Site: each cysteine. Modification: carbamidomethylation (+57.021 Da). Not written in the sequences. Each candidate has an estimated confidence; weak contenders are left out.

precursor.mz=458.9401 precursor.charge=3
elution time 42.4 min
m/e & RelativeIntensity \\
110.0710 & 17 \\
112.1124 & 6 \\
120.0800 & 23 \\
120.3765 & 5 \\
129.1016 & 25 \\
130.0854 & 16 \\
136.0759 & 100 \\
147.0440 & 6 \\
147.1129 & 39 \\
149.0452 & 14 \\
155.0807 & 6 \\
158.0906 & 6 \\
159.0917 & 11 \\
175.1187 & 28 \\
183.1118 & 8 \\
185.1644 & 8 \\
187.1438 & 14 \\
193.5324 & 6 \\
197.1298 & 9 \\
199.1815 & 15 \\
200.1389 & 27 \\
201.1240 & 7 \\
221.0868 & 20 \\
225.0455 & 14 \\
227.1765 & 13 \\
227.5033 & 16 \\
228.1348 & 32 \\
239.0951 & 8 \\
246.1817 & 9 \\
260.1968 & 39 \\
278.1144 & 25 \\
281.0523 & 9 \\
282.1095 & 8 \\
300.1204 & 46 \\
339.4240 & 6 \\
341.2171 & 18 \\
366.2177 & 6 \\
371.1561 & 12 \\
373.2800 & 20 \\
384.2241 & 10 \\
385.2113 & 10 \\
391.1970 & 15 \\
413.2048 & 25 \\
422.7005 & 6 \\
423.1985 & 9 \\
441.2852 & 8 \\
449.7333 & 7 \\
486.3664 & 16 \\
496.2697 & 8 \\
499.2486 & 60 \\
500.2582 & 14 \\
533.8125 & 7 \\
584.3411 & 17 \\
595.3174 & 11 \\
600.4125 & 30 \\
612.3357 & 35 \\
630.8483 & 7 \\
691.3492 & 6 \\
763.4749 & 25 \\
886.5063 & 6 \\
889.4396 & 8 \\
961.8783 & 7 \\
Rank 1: KAPSDLYNIILK - firm
PTMs: none
Elemental formula: C64H107N15O18
Calculated mass: 1373.7919 Da
Precursor error: +4.8 ppm
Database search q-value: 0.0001
Species: Bos taurus
Neutral mass: 1373.798 Da
Order not shown by the fragments: K1-A2, P3-S4
Annotation:
- y1-H2O, 129.1016
- y1-NH3, 130.0854
- immonium Y, 136.0759
- y1, 147.1129
- b2-NH3, 183.1118
- y3(2+), 187.1438
- int. II-CO, 199.1815
- b2, 200.1389
- int. II, 227.1765
- int. NI, 228.1348
- y2, 260.1968
- int. YN, 278.1144
- int. PSD-H2O, 282.1095
- int. PSD, 300.1204
- int. NII, 341.2171
- b4-H2O, 366.2177
- int. APSD, 371.1561
- y3, 373.2800
- b4, 384.2241
- int. LYN, 391.1970
- int. PSDL, 413.2048
- y4, 486.3664
- b5, 499.2486
- a6, 584.3411
- b6-NH3, 595.3174
- y5, 600.4125
- b6, 612.3357
- y6, 763.4749
- b8, 889.4396

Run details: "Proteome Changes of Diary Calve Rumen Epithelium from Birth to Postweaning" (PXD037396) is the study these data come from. Material from Bos taurus was analysed. Proteins were proteolysed with trypsin. The peptide ions were fragmented by HCD; the mass spectrometer was Q Exactive HF.